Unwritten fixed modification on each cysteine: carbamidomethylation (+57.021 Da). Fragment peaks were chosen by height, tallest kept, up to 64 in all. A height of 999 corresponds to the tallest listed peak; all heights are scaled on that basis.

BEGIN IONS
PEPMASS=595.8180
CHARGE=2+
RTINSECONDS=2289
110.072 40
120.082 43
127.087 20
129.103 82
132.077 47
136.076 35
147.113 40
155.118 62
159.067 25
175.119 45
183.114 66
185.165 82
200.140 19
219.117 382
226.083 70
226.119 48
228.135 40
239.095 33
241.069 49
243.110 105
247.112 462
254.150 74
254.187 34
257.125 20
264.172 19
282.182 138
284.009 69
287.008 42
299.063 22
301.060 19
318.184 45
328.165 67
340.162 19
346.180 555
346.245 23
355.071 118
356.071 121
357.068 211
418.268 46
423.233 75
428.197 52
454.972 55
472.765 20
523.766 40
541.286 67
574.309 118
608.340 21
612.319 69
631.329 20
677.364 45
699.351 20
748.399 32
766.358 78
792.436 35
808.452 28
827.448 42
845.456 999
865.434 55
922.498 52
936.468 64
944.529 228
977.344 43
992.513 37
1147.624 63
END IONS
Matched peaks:
147.11: y1
418.27: y4
677.36: y6
748.40: y7
845.46: y8
423.23: y8++
944.53: y9
472.77: y9++
247.11: b2
346.18: b3
129.10: y1-H2O
827.45: y8-H2O
183.11: b2-CH4SO
282.18: b3-CH4SO
328.17: b3-H2O
219.12: a2
318.18: a3
428.20: internal-PAMQ
612.32: internal-PAMQLA
Potential peptides:
* M(ox)VVPAMQLASK (confidence 99%)
Modified residues: oxidation on M1
Bonds covered: 6 of 10
Species: Homo sapiens
Residues the ladder does not order: M1-V2, M6-Q7, L8-S10

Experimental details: Species sampled: Homo sapiens. Fragment ions were generated by HCD.